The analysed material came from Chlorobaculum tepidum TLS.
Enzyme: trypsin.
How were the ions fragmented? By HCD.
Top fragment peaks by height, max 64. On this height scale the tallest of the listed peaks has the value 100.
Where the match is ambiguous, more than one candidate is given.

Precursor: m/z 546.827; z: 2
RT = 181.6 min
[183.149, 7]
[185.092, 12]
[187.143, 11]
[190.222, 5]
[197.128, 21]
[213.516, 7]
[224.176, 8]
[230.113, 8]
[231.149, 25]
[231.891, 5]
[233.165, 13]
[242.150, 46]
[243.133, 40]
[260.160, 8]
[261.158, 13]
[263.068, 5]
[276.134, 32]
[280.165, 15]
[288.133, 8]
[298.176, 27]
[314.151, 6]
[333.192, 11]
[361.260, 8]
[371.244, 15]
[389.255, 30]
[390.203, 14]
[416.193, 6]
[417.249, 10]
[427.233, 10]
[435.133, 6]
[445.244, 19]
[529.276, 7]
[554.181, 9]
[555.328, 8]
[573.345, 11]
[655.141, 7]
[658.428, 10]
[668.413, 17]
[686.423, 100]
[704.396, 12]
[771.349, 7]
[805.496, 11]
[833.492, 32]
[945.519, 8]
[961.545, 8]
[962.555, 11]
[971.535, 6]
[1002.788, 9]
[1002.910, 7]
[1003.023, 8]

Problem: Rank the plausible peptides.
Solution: KLFPSIFQL
Probability correct: 0.99

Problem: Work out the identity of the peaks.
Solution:
  260.160 y2
  704.396 y6
  389.255 b3
  573.345 b5
  686.423 b6
  833.492 b7
  417.249 b7++
  961.545 b8
  242.150 y2-H2O
  243.133 y2-NH3
  390.203 y3-NH3
  224.176 b2-H2O
  371.244 b3-H2O
  555.328 b5-H2O
  668.413 b6-H2O
  361.260 a3
  658.428 a6
  805.496 a7
  185.092 int. PS
  233.165 int. LF-CO
  261.158 int. LF
  276.134 int. FQ
  280.165 int. PSI-H2O
  298.176 int. PSI
  445.244 int. LFPS

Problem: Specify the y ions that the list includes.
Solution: y2 and y6.